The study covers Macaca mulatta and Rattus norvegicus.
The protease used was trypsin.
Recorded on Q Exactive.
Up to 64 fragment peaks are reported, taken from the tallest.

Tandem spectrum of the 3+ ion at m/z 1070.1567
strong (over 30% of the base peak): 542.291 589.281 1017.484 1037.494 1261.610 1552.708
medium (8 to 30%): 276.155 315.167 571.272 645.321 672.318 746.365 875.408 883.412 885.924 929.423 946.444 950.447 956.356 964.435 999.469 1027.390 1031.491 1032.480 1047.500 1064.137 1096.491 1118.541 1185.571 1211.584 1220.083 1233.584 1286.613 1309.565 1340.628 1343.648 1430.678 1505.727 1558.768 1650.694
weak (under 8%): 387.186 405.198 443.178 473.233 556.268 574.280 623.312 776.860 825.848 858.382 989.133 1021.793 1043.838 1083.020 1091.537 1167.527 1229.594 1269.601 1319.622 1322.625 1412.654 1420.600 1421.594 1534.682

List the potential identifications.
KGEGTTATEAAPATGSKPDEPGKAGET[Phospho]PSEEK
Estimated probability: 0.98
Also possible: none close

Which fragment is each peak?
276.155 = y2; 315.167 = b3; 387.186 = y3-H2O; 405.198 = y3; 443.178 = int(PSEE); 473.233 = b5; 542.291 = int(PATGSK); 556.268 = b6-H2O; 571.272 = y5-H2O; 574.280 = b6; 589.281 = y5; 645.321 = b7; 672.318 = b15²⁺; 746.365 = b8; 776.860 = y15-H3PO4²⁺; 825.848 = y15²⁺; 858.382 = b9-NH3; 875.408 = b9; 885.924 = b19²⁺; 929.423 = b10-NH3; 946.444 = b10; 950.447 = b20²⁺; 956.356 = y8; 999.469 = b11-H2O; 1017.484 = b11; 1027.390 = y9; 1037.494 = p-H3PO4³⁺; 1047.500 = y21-H3PO4²⁺; 1064.137 = p-H2O³⁺; 1083.020 = b23-NH3²⁺; 1091.537 = b23²⁺; 1096.491 = y21²⁺; 1118.541 = b24-NH3²⁺; 1167.527 = y23²⁺; 1185.571 = b13; 1211.584 = y12-H3PO4; 1220.083 = b26²⁺; 1233.584 = y25-H3PO4²⁺; 1261.610 = b27-H3PO4²⁺; 1269.601 = b14-NH3; 1286.613 = b14; 1309.565 = y12; 1319.622 = y27-H3PO4²⁺; 1340.628 = y13-H3PO4; 1343.648 = b15; 1412.654 = b16-H2O; 1420.600 = y13-H2O; 1421.594 = y13-NH3; 1430.678 = b16; 1552.708 = y15-H3PO4; 1558.768 = b17; 1650.694 = y15

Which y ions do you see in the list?
y2, y3, y5, y8, y9, y12, y15, y21 and y23.

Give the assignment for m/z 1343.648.
The peak at m/z 1343.648 comes from b15, that is, the first 15 residues (KGEGTTATEAAPATG), charge 1+.

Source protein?
Neuromodulin (EGK_11312, G7MKD0, Macaca mulatta), residues 118 to 149.

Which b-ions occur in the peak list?
b3, b5, b6, b7, b8, b9, b10, b11, b13, b14, b15, b16, b17, b19, b20, b23 and b26.